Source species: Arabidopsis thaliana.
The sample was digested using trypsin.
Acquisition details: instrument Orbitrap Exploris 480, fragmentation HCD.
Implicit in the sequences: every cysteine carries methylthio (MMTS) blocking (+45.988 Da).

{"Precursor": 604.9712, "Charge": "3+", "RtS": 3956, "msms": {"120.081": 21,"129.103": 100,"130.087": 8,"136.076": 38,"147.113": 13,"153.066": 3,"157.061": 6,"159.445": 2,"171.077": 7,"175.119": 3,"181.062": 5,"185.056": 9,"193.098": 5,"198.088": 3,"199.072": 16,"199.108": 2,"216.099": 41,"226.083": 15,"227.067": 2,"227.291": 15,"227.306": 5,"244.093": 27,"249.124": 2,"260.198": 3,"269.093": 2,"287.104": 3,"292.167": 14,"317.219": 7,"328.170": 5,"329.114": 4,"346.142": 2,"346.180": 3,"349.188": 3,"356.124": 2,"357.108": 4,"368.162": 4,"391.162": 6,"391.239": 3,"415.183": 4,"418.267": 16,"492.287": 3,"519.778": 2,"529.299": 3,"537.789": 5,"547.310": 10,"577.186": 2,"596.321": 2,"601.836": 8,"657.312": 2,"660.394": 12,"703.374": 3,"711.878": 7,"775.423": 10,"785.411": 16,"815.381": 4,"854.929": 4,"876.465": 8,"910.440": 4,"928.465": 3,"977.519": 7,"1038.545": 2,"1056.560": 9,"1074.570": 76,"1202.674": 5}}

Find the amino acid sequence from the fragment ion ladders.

Charge 3+ and m/z 604.9712 put the neutral mass of the precursor at 1811.892 Da.

From a start of water plus a proton (19.018), the y ions read from the C-terminal end:
y1 147.113: +128.095 = K
y2 260.198: +113.085 = L/I
y3 317.219: +57.021 = G
y4 418.267: +101.048 = T
y5 547.310: +129.043 = E
y6 660.394: +113.084 = L/I
y7 775.423: +115.029 = D
y8 876.465: +101.042 = T
y9 977.519: +101.054 = T
y10 1074.570: +97.051 = P
y11 1202.674: +128.104 = K
MH+ minus the last y ion: 610.23 = a gap that this step does not resolve

Here is the b series, read from the N-terminus and starting from a proton (1.007):
b2 244.093: +243.086 = perhaps D + Q, or E + N, or G + W (order unknown)
b3 391.162: +147.069 = F

From b 391.162, y 1202.674 and the neutral mass: 220.07 = perhaps G + Y (order unknown)

That gives <gap 243.086>F<gap 220.07>KPTTDLETGLK; these steps do not settle the rest. L = Leu or Ile.

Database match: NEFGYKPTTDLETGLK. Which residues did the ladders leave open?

NE weighs 243.086, for the gap of 243.086.
GY weighs 220.085, for the gap of 220.07.
Total: 1811.894 Da calculated, 1811.892 Da from the precursor.

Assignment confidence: almost certain
Peak assignments: 129.103 (y1-H2O) | 1074.570 (y10) | 216.099 (a2) | 136.076 (Imm-Y) | 244.093 (b2) | 120.081 (Imm-F) | 785.411 (y14^2) | 418.267 (y4) | 226.083 (b2-H2O) | 292.167 (internal-YK) | 147.113 (y1) | 660.394 (y6) | 775.423 (y7) | 547.310 (y5) | 1056.560 (y10-H2O) | 876.465 (y8) | 130.087 (y1-NH3) | 601.836 (y11^2) | 977.519 (y9) | 317.219 (y3) | 711.878 (y13^2) | 391.162 (b3) | 537.789 (y10^2) | 1202.674 (y11) | 368.162 (internal-FGY) | 415.183 (internal-PTTD) | 260.198 (y2) | 349.188 (internal-GYK) | 529.299 (y5-H2O) | 199.108 (internal-PT) | 657.312 (internal-PTTDLE) | 227.067 (b2-NH3)